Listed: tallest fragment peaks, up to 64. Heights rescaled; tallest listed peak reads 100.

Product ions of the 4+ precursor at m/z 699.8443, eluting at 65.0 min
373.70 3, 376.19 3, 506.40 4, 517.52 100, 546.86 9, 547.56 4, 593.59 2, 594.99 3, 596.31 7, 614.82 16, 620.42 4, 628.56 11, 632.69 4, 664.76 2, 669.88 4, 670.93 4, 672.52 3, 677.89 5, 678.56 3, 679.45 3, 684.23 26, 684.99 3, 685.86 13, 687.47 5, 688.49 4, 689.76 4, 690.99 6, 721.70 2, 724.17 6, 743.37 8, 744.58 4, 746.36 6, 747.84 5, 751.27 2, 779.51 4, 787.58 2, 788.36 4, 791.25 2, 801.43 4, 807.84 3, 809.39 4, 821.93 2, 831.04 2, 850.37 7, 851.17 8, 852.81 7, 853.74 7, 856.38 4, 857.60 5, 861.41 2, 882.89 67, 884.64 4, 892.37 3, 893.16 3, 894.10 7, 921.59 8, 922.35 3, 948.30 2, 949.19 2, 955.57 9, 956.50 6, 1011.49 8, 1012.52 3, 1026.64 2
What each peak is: nothing assigned
Likeliest peptide: unassigned

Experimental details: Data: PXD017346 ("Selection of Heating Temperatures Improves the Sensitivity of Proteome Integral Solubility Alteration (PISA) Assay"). The sample under study is from Homo sapiens. The sample: material: cell line lysate. Cleaved with trypsin. Which instrument and fragmentation? Orbitrap Fusion and CID. Fragment masses are of low resolution, good to about 0.5 m/z.